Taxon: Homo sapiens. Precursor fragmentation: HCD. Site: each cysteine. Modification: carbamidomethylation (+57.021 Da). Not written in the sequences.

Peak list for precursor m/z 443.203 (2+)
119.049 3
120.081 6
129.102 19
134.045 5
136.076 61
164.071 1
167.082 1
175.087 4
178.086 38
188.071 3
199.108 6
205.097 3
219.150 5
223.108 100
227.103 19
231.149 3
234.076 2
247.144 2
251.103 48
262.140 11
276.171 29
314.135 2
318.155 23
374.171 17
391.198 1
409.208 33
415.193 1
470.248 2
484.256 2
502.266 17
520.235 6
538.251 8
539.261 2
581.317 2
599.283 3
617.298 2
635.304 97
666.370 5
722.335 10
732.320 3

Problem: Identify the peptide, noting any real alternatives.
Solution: YSPEFKD (prob. 99%)

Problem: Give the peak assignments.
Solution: a2 (223.108), y5 (635.304), imm Y (136.076), b2 (251.103), y3 (409.208), internal FK (276.171), y5^2+ (318.155), internal PE (227.103), internal PEFK (502.266), internal PEF (374.171), y2 (262.140), y6 (722.335), y4 (538.251), imm F (120.081), internal PE-CO (199.108), y4-H2O (520.235), y1 (134.045), internal SPE (314.135), y5-H2O (617.298), y3-H2O (391.198)

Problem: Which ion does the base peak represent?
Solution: mz=223.108; ion=a2; description=the first 2 residues (YS), charge 1+, minus CO

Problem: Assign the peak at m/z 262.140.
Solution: Assignment for m/z 262.140: y2, i.e. the last 2 residues (KD), charge 1+.

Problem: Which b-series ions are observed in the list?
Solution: b2.

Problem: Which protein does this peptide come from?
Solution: Small ribosomal subunit protein uS7m (MRPS7, Q9Y2R9), residues 37 to 43.